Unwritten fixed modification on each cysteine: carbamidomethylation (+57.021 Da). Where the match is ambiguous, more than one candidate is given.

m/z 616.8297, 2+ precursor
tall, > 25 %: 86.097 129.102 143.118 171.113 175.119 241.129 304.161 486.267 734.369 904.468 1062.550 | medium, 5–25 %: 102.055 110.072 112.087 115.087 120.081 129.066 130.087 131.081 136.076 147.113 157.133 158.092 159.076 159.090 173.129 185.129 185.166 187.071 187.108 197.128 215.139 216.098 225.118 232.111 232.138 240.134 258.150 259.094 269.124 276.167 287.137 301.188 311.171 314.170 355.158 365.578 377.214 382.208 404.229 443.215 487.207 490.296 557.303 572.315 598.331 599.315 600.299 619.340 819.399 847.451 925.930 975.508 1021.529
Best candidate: AVSAGLDELTTR
How sure: 99%
PTMs: none
Mass error: +3.3 ppm
Order not fixed by the main ion series: A1-V2
Annotation:
imm L/I	86.097
imm E	102.055
imm R-NH3	112.087
internal-AG	129.066
internal-SA-CO	131.081
a2	143.118
y1-NH3	158.092
internal-SA	159.076
b2	171.113
y1	175.119
internal-VS	187.108
internal-LT-H2O	197.128
internal-LT	215.139
internal-SAG	216.098
b3-H2O	240.134
y2	276.167
b4-H2O	311.171
y3	377.214
y4	490.296
y5	619.340
y6	734.369
y7	847.451
y8	904.468
y9	975.508
y10	1062.550

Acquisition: Organism(s): Streptomyces peucetius subsp. caesius. The peptides result from digestion with trypsin. Instrument: Q Exactive HF, HCD.